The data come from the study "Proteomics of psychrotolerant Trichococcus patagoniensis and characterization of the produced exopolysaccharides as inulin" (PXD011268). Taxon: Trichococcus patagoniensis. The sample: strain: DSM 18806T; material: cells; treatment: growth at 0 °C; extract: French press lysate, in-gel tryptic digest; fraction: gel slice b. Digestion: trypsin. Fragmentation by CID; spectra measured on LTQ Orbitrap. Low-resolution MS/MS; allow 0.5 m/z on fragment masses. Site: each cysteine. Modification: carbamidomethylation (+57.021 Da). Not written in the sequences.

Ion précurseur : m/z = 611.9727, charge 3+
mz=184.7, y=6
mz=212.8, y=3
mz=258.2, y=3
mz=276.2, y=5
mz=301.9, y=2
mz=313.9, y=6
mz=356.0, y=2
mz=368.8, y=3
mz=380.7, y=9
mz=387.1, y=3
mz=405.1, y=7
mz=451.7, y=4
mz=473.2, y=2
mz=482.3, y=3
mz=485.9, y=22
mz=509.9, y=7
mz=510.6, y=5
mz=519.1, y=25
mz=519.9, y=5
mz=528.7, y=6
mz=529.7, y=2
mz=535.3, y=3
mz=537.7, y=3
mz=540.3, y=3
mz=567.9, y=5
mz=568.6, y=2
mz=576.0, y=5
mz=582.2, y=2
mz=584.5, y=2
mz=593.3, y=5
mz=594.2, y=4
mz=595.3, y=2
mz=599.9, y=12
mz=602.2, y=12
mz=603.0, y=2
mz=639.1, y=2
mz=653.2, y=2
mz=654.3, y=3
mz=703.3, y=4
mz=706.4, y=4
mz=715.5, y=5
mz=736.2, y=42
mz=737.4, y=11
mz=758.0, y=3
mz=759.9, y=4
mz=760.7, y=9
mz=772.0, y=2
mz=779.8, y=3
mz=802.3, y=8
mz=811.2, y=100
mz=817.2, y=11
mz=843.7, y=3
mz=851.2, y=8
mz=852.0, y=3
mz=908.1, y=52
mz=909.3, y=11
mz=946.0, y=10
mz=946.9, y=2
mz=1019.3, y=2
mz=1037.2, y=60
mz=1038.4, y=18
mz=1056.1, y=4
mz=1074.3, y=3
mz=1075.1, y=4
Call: LVTDTSKVTEPEEEKE (very strong, 99%)
Modifications: none | Taxon: Trichococcus patagoniensis | Precursor neutral mass: 1832.896 Da
Interpreted peaks:
  258.2 y2-H2O
  276.2 y2
  380.7 y6(2+)
  405.1 y3
  473.2 b9(2+)
  703.3 y12(2+)
  715.5 b13(2+)
  760.7 y13(2+)
  811.2 y14(2+)